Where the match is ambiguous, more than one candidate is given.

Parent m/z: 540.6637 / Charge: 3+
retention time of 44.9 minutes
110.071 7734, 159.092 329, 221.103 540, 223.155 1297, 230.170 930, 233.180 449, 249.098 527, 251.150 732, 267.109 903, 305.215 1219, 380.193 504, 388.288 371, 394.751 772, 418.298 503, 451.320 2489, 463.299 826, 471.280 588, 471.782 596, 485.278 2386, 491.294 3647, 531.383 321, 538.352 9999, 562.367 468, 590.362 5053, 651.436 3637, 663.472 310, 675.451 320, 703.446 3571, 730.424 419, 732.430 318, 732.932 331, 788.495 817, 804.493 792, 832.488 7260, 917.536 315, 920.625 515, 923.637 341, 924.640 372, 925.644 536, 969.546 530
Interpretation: [TMTpro]-WVLEHISK[TMTpro], 0.99
Intensity explained: 88%; Bonds covered: 7 of 7; Protein match: Nuclease EXOG, mitochondrial (Exog, Q8C163); Protein's organism: Mus musculus
Peak annotations: 451.32 [y1]; 538.35 [y2]; 651.44 [y3]; 788.50 [y4]; 394.75 [y4²⁺]; 917.54 [y5]; 491.29 [b1]; 590.36 [b2]; 703.45 [b3]; 832.49 [b4]; 969.55 [b5]; 485.28 [b5²⁺]; 463.30 [a1]; 562.37 [a2]; 675.45 [a3]; 804.49 [a4]; 223.16 [internal-HI-CO]; 249.10 [internal-EH-H2O]; 251.15 [internal-HI]; 267.11 [internal-EH]; 380.19 [internal-LEH]; 110.07 [imm. H]; 159.09 [imm. W]; 305.22 [intact tag]

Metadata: Organism: Mus musculus. The sample: material: cerebellum; tmt mix: wild type and Fmr1 knockout. Digest: trypsin. The measurements used Orbitrap Eclipse as the mass spectrometer and HCD for fragmentation.